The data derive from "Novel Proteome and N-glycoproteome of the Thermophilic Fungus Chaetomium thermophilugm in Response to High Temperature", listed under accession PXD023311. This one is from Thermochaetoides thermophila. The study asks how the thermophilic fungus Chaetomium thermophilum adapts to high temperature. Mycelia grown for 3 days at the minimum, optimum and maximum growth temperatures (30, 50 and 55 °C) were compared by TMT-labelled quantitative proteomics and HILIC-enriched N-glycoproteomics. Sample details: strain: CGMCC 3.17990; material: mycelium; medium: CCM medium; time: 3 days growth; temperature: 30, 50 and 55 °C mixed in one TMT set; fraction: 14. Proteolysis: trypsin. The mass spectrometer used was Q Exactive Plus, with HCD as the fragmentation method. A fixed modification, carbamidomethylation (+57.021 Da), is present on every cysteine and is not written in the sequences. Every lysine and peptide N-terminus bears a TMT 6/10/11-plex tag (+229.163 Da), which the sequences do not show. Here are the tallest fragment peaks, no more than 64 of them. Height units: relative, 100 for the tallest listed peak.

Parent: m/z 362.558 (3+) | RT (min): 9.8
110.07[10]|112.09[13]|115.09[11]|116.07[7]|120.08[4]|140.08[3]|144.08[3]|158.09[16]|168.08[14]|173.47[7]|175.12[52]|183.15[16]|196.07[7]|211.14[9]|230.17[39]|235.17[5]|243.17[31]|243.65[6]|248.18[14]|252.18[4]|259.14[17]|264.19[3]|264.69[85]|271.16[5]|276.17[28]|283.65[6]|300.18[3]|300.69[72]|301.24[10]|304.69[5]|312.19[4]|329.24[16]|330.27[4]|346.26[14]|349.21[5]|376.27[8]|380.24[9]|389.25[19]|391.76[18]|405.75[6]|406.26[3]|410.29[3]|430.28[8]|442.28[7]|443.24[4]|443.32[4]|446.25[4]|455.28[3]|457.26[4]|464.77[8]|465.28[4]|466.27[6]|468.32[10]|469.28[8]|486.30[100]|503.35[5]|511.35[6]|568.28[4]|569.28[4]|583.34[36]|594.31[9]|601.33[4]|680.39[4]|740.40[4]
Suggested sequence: VRDPITR (0.99)
Mods: only the fixed ones | Calculated mass: 1084.6556 Da | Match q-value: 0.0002 | Source protein: Splicing factor 3a subunit 2-like protein (CTHT_0034960, G0S6H7) | Position in protein: 139-145 | Residues the ladder does not order: none
Ion assignments: 175.12 (y1) | 276.17 (y2) | 389.25 (y3) | 486.30 (y4) | 243.65 (y4^2) | 601.33 (y5) | 329.24 (b1) | 243.17 (b2^2) | 300.69 (b3^2) | 349.21 (b4^2) | 405.75 (b5^2) | 158.09 (y1-NH3) | 259.14 (y2-NH3) | 469.28 (y4-NH3) | 740.40 (y6-NH3) | 468.32 (b2-NH3) | 583.34 (b3-NH3) | 680.39 (b4-NH3) | 301.24 (a1) | 183.15 (internal PI-CO) | 211.14 (internal PI) | 312.19 (internal PIT) | 112.09 (imm. R-NH3) | 230.17 (cleaved tag)